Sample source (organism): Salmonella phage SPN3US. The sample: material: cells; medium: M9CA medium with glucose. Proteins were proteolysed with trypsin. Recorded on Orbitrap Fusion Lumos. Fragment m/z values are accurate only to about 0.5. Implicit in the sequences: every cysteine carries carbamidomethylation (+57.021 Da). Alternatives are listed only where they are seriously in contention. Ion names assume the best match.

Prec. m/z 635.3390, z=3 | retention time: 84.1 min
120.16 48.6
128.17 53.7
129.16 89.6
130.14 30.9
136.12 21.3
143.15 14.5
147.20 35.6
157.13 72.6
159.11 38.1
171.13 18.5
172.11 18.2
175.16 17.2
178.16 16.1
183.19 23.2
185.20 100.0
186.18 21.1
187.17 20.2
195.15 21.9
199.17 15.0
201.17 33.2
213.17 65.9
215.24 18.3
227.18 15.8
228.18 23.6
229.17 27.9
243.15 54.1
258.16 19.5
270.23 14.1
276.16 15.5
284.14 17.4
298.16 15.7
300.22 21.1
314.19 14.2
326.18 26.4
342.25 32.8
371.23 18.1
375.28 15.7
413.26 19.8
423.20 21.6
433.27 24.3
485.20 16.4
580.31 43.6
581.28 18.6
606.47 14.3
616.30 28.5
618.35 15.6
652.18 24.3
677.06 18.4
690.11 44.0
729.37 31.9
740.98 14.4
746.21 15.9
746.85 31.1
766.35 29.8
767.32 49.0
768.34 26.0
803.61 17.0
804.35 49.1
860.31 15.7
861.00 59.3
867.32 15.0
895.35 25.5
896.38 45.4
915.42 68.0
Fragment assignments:
| m/z | ion |
|---|---|
| 147.20 | y1 +K |
| 276.16 | y2 +E |
| 423.20 | y3 +F |
| 652.18 | y6 +GGD |
| 767.32 | y7 +N[Deamidated] |
| 895.35 | y8 +K |
| 690.11 | y12^2 |
| 746.85 | y13^2 +L |
| 804.35 | y14^2 +D |
| 185.20 | b2 +LA |
| 298.16 | b3 +L |
| 413.26 | b4 +D |
| 129.16 | y1-H2O |
| 258.16 | y2-H2O |
| 157.13 | a2 |
| 270.23 | a3 |
| 896.38 | y16^2 or b8 |
| 120.16 | imm F |
Proposed peptide: LALDLLEQIKN[Deamidated]GGDFEK
Match probability: 0.95
Lower-ranked matches: nothing close
Elemental formula: C85H138N20O29 | Theoretical neutral mass: 1902.9939 Da | Explained intensity: 38% | Backbone bonds with an ion: 10 of 16 | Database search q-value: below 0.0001 | Residues the ladder does not order: L1-A2, L6-I9, G12-D14